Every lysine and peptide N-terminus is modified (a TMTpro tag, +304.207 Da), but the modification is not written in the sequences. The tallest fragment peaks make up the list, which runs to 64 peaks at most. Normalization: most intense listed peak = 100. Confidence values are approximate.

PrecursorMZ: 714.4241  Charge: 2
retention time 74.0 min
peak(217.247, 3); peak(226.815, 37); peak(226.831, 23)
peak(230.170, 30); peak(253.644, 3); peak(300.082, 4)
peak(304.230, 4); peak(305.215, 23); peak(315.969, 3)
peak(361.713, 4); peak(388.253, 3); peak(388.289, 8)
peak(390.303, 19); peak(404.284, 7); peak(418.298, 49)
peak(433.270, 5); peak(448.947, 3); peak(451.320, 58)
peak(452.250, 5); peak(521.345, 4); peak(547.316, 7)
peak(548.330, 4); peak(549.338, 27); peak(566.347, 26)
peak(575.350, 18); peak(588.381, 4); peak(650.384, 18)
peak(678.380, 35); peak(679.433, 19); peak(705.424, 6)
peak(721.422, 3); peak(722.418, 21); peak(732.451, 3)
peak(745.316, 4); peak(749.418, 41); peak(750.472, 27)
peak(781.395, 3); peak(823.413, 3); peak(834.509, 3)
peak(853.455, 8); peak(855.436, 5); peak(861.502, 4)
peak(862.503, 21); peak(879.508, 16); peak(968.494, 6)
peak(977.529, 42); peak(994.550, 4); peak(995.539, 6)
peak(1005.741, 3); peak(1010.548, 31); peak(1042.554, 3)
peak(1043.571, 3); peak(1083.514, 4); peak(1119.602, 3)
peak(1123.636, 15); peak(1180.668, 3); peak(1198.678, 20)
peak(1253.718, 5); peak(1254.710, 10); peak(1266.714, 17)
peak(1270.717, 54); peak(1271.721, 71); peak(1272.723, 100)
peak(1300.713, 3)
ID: LMEALDK, probability 99%
Mods: only the fixed ones
Formula: C51[13C]14H112N10[15N]4O18S
Calculated monoisotopic mass: 1426.8351 Da
Precursor mass error: -1.0 ppm
Share of listed intensity explained: 46%
Bond coverage: 6 of 6
Order not fixed by the main ion series: none
Peak labels: whole tag = 305.215, a1 = 390.303, b1 = 418.298, y1 = 451.320, a2 = 521.345, b2 = 549.338, y2 = 566.347, a3 = 650.384, b3 = 678.380, y3 = 679.433, parent-H2O^2 = 705.424, a4 = 721.422, y4-H2O = 732.451, b4 = 749.418, y4 = 750.472, a5 = 834.509, y5-H2O = 861.502, b5 = 862.503, y5 = 879.508, b6 = 977.529, y6 = 1010.548

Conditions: Enzymatic digestion was performed using trypsin. The instrument was Orbitrap Fusion Lumos.